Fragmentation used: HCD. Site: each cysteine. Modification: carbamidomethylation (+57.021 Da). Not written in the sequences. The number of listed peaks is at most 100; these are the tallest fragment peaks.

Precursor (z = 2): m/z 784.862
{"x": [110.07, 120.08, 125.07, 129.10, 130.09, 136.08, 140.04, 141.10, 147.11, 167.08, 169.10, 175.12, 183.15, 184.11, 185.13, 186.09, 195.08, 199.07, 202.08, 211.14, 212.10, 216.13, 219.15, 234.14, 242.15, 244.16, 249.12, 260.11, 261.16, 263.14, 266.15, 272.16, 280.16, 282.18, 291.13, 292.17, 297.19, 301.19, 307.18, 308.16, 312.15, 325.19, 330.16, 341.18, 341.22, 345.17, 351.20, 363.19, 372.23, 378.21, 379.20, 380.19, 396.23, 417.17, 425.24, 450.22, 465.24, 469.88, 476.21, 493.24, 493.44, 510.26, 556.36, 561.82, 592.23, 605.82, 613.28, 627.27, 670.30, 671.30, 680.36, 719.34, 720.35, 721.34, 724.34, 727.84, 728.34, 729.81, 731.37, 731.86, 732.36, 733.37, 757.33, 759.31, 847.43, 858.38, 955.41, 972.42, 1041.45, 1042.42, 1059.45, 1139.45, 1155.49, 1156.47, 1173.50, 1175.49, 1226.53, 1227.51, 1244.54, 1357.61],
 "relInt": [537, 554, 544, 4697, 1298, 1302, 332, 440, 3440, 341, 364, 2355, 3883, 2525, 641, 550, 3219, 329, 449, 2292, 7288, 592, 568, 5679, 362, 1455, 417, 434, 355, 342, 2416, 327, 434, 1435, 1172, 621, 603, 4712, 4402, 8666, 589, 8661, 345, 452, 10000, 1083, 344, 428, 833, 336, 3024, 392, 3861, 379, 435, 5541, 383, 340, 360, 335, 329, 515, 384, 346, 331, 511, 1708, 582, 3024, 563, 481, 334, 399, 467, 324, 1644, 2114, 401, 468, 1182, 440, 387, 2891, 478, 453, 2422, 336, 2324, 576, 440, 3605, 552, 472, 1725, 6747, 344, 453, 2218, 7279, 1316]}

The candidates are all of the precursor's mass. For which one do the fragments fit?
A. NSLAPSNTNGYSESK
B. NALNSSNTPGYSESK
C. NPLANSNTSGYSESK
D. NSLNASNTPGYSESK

C, i.e. NPLANSNTSGYSESK.

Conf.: very high
Peak identities:
308.16 → b3-NH3
325.19 → b3
212.10 → b2
1244.54 → y12
1173.50 → y11
234.14 → y2
450.22 → y4
129.10 → y1-H2O
307.18 → b3-H2O
183.15 → PL-CO internal
396.23 → b4
1059.45 → y10
147.11 → y1
195.08 → b2-NH3
379.20 → b4-NH3
670.30 → y6
757.33 → y7
184.11 → a2
858.38 → y8
972.42 → y9
211.14 → PL internal
1227.51 → y12-NH3
728.34 → y14²⁺ iso1
1156.47 → y11-NH3
613.28 → y5
727.84 → y14²⁺
282.18 → PLA internal
1357.61 → y13
136.08 → Y immonium
130.09 → y1-NH3
345.17 → y3-H2O
185.13 → LA internal
297.19 → a3
216.13 → y2-H2O
1041.45 → y10-H2O
186.09 → AN internal
510.26 → b5
1155.49 → y11-H2O
1226.53 → y12-H2O
202.08 → NS internal
363.19 → y3
417.17 → NSNT internal
378.21 → b4-H2O
493.24 → b5-NH3